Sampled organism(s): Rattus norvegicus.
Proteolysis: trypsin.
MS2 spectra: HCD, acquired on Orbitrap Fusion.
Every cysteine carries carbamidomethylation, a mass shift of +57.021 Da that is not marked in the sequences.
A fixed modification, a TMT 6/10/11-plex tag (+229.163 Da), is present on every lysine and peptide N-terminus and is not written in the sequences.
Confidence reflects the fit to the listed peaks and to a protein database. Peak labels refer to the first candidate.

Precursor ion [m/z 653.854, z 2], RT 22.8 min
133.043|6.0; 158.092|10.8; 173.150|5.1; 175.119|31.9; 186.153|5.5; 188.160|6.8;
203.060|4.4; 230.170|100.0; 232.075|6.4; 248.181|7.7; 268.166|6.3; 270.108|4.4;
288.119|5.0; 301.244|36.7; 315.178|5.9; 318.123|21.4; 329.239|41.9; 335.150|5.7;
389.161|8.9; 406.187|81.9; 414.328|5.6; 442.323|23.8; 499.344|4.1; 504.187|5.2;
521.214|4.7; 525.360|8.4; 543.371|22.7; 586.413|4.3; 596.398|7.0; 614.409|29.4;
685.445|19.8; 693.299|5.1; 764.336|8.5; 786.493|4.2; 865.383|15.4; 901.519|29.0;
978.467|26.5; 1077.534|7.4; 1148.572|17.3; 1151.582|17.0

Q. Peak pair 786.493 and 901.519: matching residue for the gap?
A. The spacing of 115.026 matches aspartate (D), whose residue mass is 115.027.

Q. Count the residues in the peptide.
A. It contains 10 residues.

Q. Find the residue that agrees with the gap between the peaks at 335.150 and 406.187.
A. Subtraction gives 71.037, which matches the residue mass of alanine (A) (71.037).

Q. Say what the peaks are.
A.
y1 +R: 175.12
y2 +C: 335.15
y3 +A: 406.19
y4 +D: 521.21
y6 +AT: 693.30
y7 +A: 764.34
y8 +T: 865.38
y9 +L: 978.47
b1 +V: 329.24
b2 +L: 442.32
b3 +T: 543.37
b4 +A: 614.41
b5 +A: 685.45
b6 +T: 786.49
b7 +D: 901.52
y1-NH3: 158.09
y2-NH3: 318.12
y3-NH3: 389.16
y4-NH3: 504.19
b3-H2O: 525.36
b4-H2O: 596.40
a1: 301.24
a2: 414.33
a4: 586.41
internal AC: 232.08
internal ATD-H2O: 270.11
internal ATD: 288.12
Imm-C(cam): 133.04
cleaved tag: 230.17

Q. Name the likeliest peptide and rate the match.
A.
- VLTAATDACR, 99%

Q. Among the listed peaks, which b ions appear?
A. b1, b2, b3, b4, b5, b6 and b7.